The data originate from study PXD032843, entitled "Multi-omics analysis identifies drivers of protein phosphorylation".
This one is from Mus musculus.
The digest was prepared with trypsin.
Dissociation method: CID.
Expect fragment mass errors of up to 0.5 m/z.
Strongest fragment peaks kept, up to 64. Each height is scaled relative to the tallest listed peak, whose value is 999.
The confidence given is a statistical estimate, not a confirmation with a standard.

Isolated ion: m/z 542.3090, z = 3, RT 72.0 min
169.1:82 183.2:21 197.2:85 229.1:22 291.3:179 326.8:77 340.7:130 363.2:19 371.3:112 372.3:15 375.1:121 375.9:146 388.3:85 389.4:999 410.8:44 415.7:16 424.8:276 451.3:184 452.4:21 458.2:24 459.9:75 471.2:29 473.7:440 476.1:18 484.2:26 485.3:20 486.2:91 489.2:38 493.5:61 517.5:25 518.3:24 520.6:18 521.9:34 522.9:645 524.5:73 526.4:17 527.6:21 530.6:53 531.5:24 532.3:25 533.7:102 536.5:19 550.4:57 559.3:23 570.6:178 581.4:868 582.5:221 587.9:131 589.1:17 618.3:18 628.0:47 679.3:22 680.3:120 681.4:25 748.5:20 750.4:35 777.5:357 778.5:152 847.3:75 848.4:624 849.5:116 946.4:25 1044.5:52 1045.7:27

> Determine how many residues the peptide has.
Number of residues: 12.

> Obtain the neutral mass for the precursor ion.
Using (m/z − 1.00728) × 3, the mass is 1623.905 Da.

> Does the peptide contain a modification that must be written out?
Yes. Present: a TMTpro tag on the N-terminus and phosphorylation on T1.

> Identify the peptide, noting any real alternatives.
[TMTpro]-T[Phospho]PPPAPVPIPVR
Posterior probability: 0.99
Other possibilities: -

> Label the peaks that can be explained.
y5^2 at 291.3; y6^2 at 340.7; y3 at 371.3; y3 iso1 at 372.3; b5-H3PO4^2 at 375.9; y7^2 at 389.4; y8^2 or b5^2 at 424.8; a1 at 458.2; y4 at 484.2; b2-H3PO4 at 485.3; b1 at 486.2; y10^2 at 521.9; b7^2 at 522.9; y11^2 at 570.6; y5 at 581.4; y5 iso1 at 582.5; b4-H3PO4 at 679.3; b3 at 680.3; b3 iso1 at 681.4; b5-H3PO4 at 750.4; y7 at 777.5; y7 iso1 at 778.5; b5 at 848.4; b5 iso1 at 849.5; b7 at 1044.5; b7 iso1 at 1045.7

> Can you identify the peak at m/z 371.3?
The identity of the m/z 371.3 peak is y3: the last 3 residues (PVR), charge 1+.

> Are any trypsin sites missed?
It has none.

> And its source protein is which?
Transcription initiation factor TFIID subunit 3 (Taf3, Q5HZG4), residues 797 to 808.